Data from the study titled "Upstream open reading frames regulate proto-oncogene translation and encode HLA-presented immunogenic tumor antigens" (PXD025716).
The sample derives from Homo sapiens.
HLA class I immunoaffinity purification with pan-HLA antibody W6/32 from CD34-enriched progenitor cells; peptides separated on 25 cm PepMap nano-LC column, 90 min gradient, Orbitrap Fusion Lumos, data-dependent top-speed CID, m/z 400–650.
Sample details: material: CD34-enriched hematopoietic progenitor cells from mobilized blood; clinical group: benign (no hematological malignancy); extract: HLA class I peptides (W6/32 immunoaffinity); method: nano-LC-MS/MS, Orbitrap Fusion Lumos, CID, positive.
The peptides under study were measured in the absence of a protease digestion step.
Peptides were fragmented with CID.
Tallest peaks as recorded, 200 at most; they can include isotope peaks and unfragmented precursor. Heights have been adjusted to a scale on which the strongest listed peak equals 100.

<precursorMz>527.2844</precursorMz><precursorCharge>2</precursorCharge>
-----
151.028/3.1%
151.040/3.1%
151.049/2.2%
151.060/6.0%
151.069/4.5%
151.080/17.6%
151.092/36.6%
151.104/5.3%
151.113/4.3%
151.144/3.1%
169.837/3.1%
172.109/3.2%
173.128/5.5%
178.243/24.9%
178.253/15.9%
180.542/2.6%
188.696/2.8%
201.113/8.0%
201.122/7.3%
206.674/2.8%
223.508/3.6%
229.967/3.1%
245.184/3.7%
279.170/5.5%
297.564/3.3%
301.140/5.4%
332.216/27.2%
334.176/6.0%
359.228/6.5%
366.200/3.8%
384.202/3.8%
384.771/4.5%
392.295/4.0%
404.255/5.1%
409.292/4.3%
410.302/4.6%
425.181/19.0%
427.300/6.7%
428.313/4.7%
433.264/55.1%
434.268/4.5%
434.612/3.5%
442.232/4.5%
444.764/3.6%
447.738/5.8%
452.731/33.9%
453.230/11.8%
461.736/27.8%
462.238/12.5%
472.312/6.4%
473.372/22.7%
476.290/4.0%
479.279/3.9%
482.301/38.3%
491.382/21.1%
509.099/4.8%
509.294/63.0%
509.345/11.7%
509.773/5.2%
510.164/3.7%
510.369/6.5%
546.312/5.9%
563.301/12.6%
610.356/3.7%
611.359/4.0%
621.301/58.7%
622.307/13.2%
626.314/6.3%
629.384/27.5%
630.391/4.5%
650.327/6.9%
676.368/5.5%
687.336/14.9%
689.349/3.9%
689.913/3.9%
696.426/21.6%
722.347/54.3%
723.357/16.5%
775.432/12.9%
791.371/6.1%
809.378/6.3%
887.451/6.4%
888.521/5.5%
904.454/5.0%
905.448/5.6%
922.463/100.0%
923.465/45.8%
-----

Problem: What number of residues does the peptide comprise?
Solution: The peptide has 9 residues.

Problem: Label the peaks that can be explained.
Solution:
245.184 → y2+
332.216 → y3+
425.181 → b3+
433.264 → y4+
434.268 → y4+ iso1
621.301 → b5+
622.307 → b5+ iso1
629.384 → y6+
630.391 → y6+ iso1
722.347 → b6+
723.357 → b6+ iso1
791.371 → b7-H2O+
809.378 → b7+
904.454 → b8-H2O+
922.463 → b8+
923.465 → b8+ iso1

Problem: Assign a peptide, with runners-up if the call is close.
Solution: FYNPVTSLL
Confidence in the match: 99%